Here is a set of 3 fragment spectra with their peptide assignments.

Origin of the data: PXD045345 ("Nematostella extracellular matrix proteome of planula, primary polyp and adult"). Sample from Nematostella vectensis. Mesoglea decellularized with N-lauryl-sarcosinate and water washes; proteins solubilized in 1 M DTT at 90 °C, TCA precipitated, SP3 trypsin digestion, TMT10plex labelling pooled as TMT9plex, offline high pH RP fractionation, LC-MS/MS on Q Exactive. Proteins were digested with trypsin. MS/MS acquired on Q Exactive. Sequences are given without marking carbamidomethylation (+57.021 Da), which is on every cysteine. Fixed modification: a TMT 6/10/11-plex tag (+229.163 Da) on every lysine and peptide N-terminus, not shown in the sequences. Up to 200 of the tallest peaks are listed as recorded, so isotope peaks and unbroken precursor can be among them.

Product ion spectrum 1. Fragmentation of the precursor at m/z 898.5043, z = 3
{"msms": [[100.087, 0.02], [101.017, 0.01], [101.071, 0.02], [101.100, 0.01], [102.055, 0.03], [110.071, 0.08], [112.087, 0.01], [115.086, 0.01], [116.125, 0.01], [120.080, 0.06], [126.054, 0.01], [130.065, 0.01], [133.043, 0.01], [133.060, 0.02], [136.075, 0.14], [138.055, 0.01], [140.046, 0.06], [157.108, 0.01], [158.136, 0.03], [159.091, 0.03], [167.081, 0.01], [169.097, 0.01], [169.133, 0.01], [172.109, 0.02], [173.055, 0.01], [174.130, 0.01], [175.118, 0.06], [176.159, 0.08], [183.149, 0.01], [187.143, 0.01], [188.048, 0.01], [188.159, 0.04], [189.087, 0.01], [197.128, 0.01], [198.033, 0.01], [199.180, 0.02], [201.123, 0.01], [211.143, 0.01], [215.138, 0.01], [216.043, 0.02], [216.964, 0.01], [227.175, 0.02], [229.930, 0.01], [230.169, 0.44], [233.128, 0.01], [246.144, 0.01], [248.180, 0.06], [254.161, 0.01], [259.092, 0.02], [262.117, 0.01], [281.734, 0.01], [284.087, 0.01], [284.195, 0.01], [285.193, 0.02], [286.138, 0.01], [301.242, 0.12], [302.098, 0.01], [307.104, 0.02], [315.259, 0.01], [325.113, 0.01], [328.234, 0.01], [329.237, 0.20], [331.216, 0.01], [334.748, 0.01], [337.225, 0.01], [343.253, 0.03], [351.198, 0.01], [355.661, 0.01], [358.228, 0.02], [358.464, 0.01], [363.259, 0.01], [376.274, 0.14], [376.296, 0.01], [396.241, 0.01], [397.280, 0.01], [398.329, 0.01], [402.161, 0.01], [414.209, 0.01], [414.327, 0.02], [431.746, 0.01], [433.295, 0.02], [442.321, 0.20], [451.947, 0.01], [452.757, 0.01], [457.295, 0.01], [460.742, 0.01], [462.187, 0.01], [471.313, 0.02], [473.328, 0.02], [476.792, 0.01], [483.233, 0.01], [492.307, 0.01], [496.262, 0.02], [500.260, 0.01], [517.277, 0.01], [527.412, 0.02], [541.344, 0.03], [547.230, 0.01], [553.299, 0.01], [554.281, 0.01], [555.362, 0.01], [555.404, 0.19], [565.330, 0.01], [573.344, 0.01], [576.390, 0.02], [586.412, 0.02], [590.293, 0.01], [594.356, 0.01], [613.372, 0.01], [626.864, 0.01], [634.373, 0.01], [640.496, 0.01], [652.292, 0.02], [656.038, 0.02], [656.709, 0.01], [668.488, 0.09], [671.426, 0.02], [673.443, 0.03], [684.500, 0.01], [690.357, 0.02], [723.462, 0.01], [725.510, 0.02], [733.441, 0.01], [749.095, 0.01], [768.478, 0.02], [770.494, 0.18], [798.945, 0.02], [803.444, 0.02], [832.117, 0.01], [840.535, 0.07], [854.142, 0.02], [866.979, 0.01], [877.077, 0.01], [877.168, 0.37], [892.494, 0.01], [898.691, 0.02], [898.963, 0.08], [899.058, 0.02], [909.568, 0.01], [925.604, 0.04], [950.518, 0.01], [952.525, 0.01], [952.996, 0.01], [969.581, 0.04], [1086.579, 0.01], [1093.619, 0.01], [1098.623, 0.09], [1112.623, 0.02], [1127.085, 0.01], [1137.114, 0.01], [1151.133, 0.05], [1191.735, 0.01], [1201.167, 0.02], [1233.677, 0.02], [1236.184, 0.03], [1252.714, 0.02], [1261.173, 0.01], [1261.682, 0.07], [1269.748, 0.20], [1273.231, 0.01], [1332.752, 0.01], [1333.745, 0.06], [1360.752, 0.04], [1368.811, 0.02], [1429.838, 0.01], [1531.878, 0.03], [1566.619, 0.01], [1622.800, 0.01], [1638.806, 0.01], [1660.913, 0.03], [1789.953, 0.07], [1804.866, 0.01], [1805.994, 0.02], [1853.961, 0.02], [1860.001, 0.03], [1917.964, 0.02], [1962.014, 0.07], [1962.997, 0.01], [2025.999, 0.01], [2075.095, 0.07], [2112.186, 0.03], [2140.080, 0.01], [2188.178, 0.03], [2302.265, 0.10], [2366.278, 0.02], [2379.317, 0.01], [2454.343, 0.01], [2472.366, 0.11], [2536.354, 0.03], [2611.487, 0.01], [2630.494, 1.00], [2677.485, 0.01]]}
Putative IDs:
#1 VLIIGDEEYVPYM[Oxidation]RPPLSK (99%)
Bond coverage: 14 of 18; Taxon: Nematostella vectensis; Measured neutral mass: 2692.491 Da; Order not shown by the fragments: P11-R14, L17-S18
Explained peaks: 102.055: immonium E | 112.087: immonium R-NH3 | 136.075: immonium Y | 230.169: tag ion | 284.087: int(GDE-H2O) | 284.195: int(IIG) | 286.138: int(IGD) | 301.242: a_1 | 302.098: int(GDE) | 329.237: b_1 | 337.225: y_4++ | 376.274: y_1 | 397.280: int(LIIG) | 414.327: a_2 | 442.321: b_2 | 527.412: a_3 | 555.404: b_3 | 576.390: y_3 | 640.496: a_4 | 668.488: b_4 | 673.443: y_4 | 725.510: b_5 | 770.494: y_5 | 840.535: b_6 | 877.168: parent-CH4SO+++ | 892.494: parent-H2O+++ | 909.568: y_6-NH3 | 969.581: b_7 | 1098.623: b_8 | 1261.682: b_9 | 1269.748: y_9-CH4SO | 1332.752: a_10 | 1333.745: y_9 | 1360.752: b_10 | 1368.811: y_10-CH4SO | 1531.878: y_11-CH4SO | 1660.913: y_12-CH4SO | 1789.953: y_13-CH4SO | 1853.961: y_13 | 1860.001: b_14-CH4SO | 1962.014: y_15-CH4SO | 2025.999: y_15 | 2075.095: y_16-CH4SO | 2188.178: y_17-CH4SO

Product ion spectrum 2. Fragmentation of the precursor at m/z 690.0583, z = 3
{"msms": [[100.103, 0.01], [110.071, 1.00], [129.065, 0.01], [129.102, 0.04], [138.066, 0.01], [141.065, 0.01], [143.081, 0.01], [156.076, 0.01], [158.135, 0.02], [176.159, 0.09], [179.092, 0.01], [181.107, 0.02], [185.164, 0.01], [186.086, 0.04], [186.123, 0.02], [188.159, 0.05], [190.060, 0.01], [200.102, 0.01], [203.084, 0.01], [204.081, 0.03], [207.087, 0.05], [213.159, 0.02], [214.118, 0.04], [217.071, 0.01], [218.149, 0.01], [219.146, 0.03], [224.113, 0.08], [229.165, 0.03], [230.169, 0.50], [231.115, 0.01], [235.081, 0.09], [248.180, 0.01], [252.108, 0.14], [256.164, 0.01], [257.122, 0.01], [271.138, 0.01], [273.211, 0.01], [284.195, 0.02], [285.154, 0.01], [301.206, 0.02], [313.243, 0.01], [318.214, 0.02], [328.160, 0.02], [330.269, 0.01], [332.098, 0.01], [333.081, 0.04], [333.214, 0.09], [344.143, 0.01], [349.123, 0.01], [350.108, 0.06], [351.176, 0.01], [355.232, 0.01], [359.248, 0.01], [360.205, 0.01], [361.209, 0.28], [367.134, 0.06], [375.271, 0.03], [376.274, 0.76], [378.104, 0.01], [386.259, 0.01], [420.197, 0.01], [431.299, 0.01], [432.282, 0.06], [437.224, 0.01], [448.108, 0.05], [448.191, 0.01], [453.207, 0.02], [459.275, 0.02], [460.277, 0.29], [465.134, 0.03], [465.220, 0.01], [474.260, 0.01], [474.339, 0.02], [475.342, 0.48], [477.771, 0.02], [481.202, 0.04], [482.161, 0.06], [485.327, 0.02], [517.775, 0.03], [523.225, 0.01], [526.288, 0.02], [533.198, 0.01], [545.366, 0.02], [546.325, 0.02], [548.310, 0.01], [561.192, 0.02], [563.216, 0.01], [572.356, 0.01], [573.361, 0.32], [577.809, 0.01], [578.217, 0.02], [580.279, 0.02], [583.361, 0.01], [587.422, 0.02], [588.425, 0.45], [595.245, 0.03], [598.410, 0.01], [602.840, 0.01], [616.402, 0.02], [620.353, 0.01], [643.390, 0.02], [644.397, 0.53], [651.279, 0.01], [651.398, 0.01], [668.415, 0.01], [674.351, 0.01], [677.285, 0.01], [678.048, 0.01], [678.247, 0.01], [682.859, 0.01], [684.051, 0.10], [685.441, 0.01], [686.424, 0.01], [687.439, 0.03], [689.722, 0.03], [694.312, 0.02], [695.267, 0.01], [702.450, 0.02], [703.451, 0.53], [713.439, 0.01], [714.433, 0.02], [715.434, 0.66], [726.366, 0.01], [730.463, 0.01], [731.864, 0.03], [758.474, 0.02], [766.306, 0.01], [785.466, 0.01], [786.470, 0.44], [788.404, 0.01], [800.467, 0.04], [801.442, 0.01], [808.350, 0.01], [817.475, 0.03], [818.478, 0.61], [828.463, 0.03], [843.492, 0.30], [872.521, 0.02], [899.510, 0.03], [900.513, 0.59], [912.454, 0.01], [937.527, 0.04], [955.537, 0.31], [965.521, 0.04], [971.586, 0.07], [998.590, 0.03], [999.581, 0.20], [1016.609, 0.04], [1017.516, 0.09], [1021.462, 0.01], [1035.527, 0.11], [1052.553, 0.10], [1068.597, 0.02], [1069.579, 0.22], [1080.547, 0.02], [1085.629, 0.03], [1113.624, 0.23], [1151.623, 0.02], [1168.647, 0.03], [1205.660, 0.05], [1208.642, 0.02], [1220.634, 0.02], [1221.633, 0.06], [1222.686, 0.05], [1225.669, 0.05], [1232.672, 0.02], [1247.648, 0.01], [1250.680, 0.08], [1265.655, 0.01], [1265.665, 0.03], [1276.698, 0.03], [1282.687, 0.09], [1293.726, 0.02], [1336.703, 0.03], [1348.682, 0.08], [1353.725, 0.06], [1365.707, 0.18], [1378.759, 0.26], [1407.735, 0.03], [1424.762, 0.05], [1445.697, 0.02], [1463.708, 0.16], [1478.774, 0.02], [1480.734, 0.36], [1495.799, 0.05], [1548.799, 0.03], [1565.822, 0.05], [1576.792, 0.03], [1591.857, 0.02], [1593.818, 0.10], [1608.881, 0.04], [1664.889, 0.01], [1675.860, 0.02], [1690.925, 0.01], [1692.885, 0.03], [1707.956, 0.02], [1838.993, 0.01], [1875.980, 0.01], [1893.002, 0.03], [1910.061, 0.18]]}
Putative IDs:
#1 MVLAAAGGVNHDDLVK (99%)
Bond coverage: 15 of 15; Taxon: Nematostella vectensis; Measured neutral mass: 2067.153 Da; Order not shown by the fragments: none
Explained peaks: 110.071: immonium H | 129.065: int(AG) | 143.081: int(AA) | 185.164: int(VL-CO) | 186.086: int(AGG) | 186.123: int(VN-CO) | 200.102: int(AAG) | 213.159: int(VL) | 214.118: int(VN) | 224.113: int(NH-CO) | 230.169: tag ion | 252.108: int(NH) | 256.164: int(LAA) | 257.122: int(AAGG) | 271.138: int(GVN) | 284.195: int(VLA) | 285.154: int(AGGV) | 328.160: int(GGVN) | 333.214: a_1 | 344.143: int(DDL) | 351.176: int(VNH) | 355.232: int(VLAA) | 359.248: y_1-NH3 | 361.209: b_1 | 367.134: int(NHD) | 376.274: y_1 | 432.282: a_2 | 460.277: b_2 | 475.342: y_2 | 481.202: int(HDDL) | 482.161: int(NHDD) | 526.288: y_7-H2O++ | 545.366: a_3 | 573.361: b_3 | 588.425: y_3 | 616.402: a_4 | 644.397: b_4 | 674.351: b_12-H2O++ | 684.051: parent-H2O+++ | 685.441: y_4-H2O | 686.424: y_4-NH3 | 687.439: a_5 | 703.451: y_4 | 715.434: b_5 | 731.864: b_13-H2O++ | 758.474: a_6 | 786.470: b_6 | 788.404: b_14-H2O++ | 800.467: y_5-H2O | 818.478: y_5 | 843.492: b_7 | 872.521: a_8 | 900.513: b_8 | 937.527: y_6-H2O | 955.537: y_6 | 971.586: a_9 | 999.581: b_9 | 1052.553: y_7-NH3 | 1069.579: y_7 | 1085.629: a_10 | 1113.624: b_10 | 1151.623: y_8-NH3 | 1168.647: y_8 | 1208.642: y_9-NH3 | 1222.686: a_11 | 1225.669: y_9 | 1232.672: b_11-H2O | 1250.680: b_11 | 1265.665: y_10-NH3 | 1282.687: y_10 | 1336.703: y_11-NH3 | 1348.682: b_12-NH3 | 1353.725: y_11 | 1365.707: b_12 | 1407.735: y_12-NH3 | 1424.762: y_12 | 1463.708: b_13-NH3 | 1478.774: y_13-NH3 | 1480.734: b_13 | 1495.799: y_13 | 1565.822: a_14 | 1576.792: b_14-NH3 | 1591.857: y_14-NH3 | 1593.818: b_14 | 1608.881: y_14 | 1664.889: a_15 | 1675.860: b_15-NH3 | 1690.925: y_15-NH3 | 1692.885: b_15 | 1707.956: y_15

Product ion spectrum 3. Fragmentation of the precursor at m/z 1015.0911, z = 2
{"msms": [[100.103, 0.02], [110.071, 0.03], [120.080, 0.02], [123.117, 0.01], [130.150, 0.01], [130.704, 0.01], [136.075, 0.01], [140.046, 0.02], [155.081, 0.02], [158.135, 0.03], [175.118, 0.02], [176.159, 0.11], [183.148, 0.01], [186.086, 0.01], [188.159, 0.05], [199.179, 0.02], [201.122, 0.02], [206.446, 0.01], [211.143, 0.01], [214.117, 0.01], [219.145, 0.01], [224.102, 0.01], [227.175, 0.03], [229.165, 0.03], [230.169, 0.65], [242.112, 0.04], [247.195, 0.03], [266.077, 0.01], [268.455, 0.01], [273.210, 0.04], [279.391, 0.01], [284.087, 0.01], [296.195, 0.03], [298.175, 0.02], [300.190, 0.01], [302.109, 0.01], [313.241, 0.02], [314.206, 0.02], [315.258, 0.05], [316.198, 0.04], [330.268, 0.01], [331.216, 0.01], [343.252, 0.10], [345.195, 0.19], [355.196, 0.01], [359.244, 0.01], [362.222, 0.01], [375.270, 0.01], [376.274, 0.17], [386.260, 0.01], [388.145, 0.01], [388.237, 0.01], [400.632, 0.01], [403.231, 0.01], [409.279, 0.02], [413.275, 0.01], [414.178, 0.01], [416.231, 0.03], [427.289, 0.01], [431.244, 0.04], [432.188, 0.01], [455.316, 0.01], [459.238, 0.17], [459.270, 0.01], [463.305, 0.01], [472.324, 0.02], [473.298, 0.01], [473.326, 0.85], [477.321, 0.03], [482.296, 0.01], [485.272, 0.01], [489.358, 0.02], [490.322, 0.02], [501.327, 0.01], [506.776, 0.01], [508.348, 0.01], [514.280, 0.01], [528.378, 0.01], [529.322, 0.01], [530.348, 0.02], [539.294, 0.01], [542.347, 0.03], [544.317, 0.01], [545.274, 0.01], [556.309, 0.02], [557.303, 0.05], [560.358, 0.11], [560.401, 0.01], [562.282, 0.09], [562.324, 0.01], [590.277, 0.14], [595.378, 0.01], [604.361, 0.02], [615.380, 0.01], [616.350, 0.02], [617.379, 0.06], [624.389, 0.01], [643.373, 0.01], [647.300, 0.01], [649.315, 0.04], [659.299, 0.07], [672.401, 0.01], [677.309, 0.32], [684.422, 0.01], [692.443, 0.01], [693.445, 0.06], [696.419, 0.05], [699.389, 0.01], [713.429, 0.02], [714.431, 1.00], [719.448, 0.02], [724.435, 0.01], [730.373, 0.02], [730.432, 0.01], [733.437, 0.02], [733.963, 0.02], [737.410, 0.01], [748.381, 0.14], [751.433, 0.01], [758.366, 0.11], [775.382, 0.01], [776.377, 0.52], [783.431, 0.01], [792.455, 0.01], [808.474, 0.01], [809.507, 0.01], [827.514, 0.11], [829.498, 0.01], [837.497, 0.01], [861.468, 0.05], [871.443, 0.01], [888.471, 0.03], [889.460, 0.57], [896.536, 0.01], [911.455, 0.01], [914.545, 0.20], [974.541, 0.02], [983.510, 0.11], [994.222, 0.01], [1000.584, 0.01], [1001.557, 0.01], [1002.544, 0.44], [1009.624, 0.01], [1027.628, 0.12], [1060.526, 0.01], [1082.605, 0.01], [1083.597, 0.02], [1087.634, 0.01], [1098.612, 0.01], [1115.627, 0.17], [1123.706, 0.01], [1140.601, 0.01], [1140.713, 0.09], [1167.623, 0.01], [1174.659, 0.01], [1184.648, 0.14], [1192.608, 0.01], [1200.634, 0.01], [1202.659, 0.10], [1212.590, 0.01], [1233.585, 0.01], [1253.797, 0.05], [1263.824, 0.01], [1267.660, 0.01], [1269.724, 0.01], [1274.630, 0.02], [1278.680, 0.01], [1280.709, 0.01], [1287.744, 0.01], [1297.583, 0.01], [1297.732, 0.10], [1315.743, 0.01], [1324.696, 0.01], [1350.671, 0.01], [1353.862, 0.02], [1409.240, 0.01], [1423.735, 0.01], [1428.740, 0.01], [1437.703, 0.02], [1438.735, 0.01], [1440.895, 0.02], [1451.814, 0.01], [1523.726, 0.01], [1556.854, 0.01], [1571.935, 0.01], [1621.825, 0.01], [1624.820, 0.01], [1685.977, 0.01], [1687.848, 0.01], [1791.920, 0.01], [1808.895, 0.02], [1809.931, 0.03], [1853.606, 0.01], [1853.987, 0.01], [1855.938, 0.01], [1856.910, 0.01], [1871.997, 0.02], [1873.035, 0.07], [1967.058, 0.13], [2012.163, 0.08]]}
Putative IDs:
#1 DNMSVIIISLPGSPK (99%)
Bond coverage: 14 of 14; Taxon: Nematostella vectensis; Measured neutral mass: 2028.168 Da; Order not shown by the fragments: none
Explained peaks: 155.081: int(PG) | 183.148: int(LP-CO) | 199.179: int(II-CO) | 201.122: int(IS) | 211.143: int(LP) | 224.102: int(PGS-H2O) | 227.175: int(II) | 230.169: tag ion | 242.112: int(PGS) | 296.195: int(IIS-H2O) | 298.175: int(SLP) | 300.190: int(SVI) | 314.206: int(IIS) | 345.195: b_1 | 355.196: int(SLPG) | 359.244: y_1-NH3 | 376.274: y_1 | 413.275: int(SVII) | 427.289: int(IIIS) | 431.244: a_2 | 432.188: int(NMSV) | 455.316: y_2-H2O | 459.238: b_2 | 473.326: y_2 | 542.347: y_3-H2O | 560.358: y_3 | 562.282: a_3 | 590.277: b_3 | 617.379: y_4 | 649.315: a_4 | 659.299: b_4-H2O | 677.309: b_4 | 696.419: y_5-H2O | 714.431: y_5 | 748.381: a_5 | 758.366: b_5-H2O | 776.377: b_5 | 809.507: y_6-H2O | 827.514: y_6 | 861.468: a_6 | 871.443: b_6-H2O | 889.460: b_6 | 896.536: y_7-H2O | 914.545: y_7 | 1002.544: b_7 | 1009.624: y_8-H2O | 1027.628: y_8 | 1087.634: a_8 | 1115.627: b_8 | 1140.713: y_9 | 1174.659: a_9 | 1184.648: b_9-H2O | 1202.659: b_9 | 1253.797: y_10 | 1287.744: a_10 | 1297.732: b_10-H2O | 1315.743: b_10 | 1451.814: b_12-H2O | 1556.854: b_13